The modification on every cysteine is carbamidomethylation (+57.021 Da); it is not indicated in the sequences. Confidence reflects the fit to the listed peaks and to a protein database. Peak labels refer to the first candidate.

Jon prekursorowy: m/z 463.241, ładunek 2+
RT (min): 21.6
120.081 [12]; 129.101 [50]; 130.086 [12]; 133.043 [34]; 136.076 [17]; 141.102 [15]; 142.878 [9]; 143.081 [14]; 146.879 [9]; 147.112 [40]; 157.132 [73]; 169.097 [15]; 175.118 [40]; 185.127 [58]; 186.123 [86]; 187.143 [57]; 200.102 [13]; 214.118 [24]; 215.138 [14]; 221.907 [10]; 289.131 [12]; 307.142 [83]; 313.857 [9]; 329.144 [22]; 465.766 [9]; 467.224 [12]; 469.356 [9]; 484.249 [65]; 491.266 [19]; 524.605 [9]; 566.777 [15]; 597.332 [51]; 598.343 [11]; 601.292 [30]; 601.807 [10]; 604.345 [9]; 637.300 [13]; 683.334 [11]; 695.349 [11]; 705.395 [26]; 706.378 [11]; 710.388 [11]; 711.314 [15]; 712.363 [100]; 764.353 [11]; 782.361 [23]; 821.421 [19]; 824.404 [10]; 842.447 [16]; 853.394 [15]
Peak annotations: 175.118 [y1+]; 484.249 [y4+]; 597.332 [y5+]; 712.363 [y6+]; 214.118 [b2+]; 329.144 [b3+]; 467.224 [y4-NH3+]; 186.123 [a2+]
Sequence: NVDLPPDR
Probability correct: 0.95
Modifications: none | Molecular formula: C39H64N12O14 | Explained intensity: 32% | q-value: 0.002 | Species: Caenorhabditis elegans | Residues the ladder does not order: N1-V2, P5-D7

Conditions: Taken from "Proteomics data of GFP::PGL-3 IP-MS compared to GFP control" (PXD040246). Sample origin: Caenorhabditis elegans. Sample conditions: material: embryos; treatment: heat stress (26 °C); extract: GFP-Trap immunoprecipitation. Protein digestion was performed with trypsin. Run on Orbitrap Exploris 480, fragmented with HCD.